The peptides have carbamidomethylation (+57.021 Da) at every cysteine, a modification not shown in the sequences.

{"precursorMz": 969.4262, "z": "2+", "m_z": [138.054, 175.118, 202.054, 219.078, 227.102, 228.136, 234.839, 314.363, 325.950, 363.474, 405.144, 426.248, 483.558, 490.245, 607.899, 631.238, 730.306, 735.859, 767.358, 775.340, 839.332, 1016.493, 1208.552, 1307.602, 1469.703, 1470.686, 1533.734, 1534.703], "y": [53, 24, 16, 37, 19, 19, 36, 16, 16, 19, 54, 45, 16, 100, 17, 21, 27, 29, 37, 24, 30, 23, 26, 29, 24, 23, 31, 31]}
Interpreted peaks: nothing assigned
Candidate peptides: unknown
Neutral mass: 1936.838 Da

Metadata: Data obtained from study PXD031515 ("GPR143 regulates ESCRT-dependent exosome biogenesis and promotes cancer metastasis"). Taxonomy: Homo sapiens. The data come from Q Exactive.